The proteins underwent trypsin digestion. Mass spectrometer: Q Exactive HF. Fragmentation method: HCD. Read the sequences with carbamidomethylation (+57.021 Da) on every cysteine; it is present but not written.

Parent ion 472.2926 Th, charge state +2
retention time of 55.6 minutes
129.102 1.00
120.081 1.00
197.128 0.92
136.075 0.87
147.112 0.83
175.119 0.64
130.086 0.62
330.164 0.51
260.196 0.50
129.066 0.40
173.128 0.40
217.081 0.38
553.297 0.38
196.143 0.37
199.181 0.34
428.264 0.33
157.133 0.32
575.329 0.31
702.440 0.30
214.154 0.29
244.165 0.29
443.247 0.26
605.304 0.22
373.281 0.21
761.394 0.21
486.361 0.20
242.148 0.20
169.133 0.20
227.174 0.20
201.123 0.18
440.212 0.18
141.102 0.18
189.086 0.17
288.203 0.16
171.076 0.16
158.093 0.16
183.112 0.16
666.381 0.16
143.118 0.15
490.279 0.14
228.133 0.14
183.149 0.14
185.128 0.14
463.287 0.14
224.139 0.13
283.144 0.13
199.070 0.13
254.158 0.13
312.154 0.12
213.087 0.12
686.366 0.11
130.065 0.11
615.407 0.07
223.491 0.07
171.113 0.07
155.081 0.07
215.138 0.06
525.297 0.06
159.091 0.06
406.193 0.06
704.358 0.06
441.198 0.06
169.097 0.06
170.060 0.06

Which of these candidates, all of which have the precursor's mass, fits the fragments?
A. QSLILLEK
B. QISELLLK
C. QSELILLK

Answer: B (QISELLLK).

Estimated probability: 99%
Assigned peaks:
129.102,y1-H2O
130.086,y1-NH3
147.112,y1
214.154,a2
224.139,b2-H2O
242.148,b2
260.196,y2
312.154,b3-NH3
330.164,int. ISE
373.281,y3
440.212,b4-H2O
441.198,b4-NH3
443.247,int. ISEL
463.287,prec-H2O^2
486.361,y4
553.297,b5-H2O
615.407,y5
666.381,b6-H2O
702.440,y6